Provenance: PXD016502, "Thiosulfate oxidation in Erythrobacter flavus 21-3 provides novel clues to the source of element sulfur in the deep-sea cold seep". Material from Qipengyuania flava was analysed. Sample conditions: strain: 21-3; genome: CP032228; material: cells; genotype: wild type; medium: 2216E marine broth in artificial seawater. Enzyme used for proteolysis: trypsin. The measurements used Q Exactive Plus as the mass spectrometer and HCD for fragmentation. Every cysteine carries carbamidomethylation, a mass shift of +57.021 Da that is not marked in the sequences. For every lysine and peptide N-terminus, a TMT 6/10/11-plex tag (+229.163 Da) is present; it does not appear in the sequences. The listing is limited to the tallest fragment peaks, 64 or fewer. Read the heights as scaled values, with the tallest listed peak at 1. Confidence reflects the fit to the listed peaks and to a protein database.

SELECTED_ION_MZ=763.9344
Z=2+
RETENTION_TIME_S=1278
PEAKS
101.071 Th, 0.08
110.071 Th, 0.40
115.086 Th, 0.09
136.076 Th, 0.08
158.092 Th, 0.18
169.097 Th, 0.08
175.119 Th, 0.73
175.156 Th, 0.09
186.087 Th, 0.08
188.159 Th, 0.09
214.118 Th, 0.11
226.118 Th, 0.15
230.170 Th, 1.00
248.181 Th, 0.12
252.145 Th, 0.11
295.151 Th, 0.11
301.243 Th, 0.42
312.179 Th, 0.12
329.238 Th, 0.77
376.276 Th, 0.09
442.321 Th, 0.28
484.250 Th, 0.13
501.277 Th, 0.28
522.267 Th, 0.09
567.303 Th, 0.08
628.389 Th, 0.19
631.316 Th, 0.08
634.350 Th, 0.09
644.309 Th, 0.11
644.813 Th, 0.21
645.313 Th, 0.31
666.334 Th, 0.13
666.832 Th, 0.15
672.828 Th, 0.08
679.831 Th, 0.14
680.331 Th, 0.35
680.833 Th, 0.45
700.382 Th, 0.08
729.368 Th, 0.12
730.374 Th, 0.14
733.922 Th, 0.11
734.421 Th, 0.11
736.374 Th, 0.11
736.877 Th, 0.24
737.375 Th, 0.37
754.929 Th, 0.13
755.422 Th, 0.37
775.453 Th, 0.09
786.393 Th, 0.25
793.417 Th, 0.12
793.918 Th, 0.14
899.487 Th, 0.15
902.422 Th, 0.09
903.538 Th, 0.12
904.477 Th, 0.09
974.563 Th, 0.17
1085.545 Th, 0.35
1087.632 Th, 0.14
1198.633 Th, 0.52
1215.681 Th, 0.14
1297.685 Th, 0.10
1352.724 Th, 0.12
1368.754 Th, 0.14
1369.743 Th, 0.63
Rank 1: VIGEFQALQHR (prob. 99%)
Molecular formula: C66[13C]4H112N19[15N]O18
Monoisotopic mass: 1525.8568 Da
Matched intensity: 47%
Cleavages seen: 7 of 10
Neutral mass: 1525.854 Da
Peak identities:
175.119: y1
312.179: y2
899.487: y7
1085.545: y9
1198.633: y10
329.238: b1
442.321: b2
628.389: b4
775.453: b5
1087.632: b8
1215.681: b9
158.092: y1-17
295.151: y2-17
301.243: a1
754.929: prec-18^2
755.422: prec-17^2
101.071: immonium Q
110.071: immonium H
230.170: cleaved tag